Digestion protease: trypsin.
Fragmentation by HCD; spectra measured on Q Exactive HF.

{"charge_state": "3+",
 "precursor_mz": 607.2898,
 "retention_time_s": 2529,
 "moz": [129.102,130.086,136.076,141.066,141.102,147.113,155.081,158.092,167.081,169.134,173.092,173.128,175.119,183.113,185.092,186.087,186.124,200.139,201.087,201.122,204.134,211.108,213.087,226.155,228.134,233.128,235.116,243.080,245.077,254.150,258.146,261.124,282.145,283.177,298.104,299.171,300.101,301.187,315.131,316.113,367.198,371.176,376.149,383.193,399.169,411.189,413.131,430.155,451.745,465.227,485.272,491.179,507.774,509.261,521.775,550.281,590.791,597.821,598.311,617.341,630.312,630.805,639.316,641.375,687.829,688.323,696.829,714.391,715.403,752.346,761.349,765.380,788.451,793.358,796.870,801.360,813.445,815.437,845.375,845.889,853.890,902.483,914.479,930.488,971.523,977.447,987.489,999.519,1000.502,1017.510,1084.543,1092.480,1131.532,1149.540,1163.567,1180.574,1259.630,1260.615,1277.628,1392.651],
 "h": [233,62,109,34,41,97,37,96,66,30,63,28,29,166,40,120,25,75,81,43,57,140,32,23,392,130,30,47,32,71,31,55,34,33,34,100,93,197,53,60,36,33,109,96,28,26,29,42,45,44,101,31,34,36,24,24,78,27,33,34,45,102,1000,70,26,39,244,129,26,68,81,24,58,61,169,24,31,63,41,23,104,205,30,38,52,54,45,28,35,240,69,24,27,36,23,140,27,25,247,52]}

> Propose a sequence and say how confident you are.
INAEDPYN[+0.9840]NFRPSPGK
Assignment confidence: confident

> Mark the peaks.
  639.32 y11^2+
  228.13 b2
  1277.63 y11
  696.83 y12^2+
  1017.51 y9
  129.10 y1-H2O
  902.48 y8
  301.19 y3
  796.87 y14^2+
  211.11 b2-NH3
  1180.57 y10
  233.13 PY-CO internal
  186.09 NA internal
  136.08 imm. Y
  376.15 DPY internal
  853.89 y15^2+
  630.81 y11-NH3^2+
  485.27 y5
  299.17 b3
  147.11 y1
  158.09 NA-CO internal
  761.35 y13^2+
  201.09 AE internal
  590.79 y10^2+
  200.14 a2
  641.38 y6
  752.35 y13-H2O^2+
  167.08 PS-H2O internal
  173.09 AE-CO internal
  130.09 y1-NH3
  793.36 PYN[+0.9840]NFR internal
  316.11 AED internal
  204.13 y2
  261.12 PY internal
  315.13 NAE internal
  1392.65 y12
  630.31 y11-H2O^2+
  451.75 y8^2+
  430.16 NAED internal
  845.38 y15-NH3^2+
  185.09 PS internal
  688.32 y12-NH3^2+
  155.08 PG internal
  509.26 y9^2+
  298.10 AED-H2O internal
  282.15 b3-NH3
  283.18 y3-H2O
  245.08 ED internal
  213.09 DP internal
  491.18 DPYN[+0.9840] internal
  411.19 b4-NH3
  687.83 y12-H2O^2+
  186.12 y2-H2O

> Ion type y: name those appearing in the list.
y1, y2, y3, y5, y6, y8, y9, y10, y11, y12, y13, y14 and y15.

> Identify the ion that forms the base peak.
The identity of the m/z 639.316 peak is y11^2+: the last 11 residues (PYNNFRPSPGK), charge 2+.

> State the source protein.
Biotin carboxylase (SAMN05192540_1047, A0A1H4KRU4, Maribacter dokdonensis), residues 337 to 352; it is shared, with other genes numbering 1.

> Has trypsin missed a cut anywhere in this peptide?
No site was missed.